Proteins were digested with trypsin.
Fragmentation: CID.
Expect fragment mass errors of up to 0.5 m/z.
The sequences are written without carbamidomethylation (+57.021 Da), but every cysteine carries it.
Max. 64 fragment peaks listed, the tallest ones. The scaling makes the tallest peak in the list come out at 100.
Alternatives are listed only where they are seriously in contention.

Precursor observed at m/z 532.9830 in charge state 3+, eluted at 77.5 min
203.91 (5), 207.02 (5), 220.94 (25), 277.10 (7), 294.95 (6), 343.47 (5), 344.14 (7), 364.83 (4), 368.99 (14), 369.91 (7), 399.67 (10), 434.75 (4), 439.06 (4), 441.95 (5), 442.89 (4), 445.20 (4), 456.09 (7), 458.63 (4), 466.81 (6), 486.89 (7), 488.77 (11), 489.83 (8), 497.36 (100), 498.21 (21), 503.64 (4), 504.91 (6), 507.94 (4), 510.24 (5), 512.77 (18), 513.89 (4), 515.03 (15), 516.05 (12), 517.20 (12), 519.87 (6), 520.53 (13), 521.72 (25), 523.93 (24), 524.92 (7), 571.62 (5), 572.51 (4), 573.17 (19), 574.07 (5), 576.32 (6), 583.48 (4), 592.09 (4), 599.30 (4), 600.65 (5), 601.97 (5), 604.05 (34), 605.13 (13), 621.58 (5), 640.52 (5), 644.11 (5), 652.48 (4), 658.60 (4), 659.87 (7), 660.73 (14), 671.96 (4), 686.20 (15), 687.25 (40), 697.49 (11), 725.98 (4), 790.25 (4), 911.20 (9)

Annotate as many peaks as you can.
203.91 = y2 | 445.20 = y4 | 573.17 = y5 | 686.20 = y6 | 497.36 = y9²⁺ | 660.73 = y12²⁺ | 277.10 = b2 | 604.05 = b5 | 399.67 = b7²⁺ | 911.20 = b8 | 512.77 = b9²⁺ | 697.49 = b12²⁺ | 574.07 = y5 isotope | 605.13 = b5 isotope

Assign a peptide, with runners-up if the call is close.
LYEVVPPILQQLGK [very strong]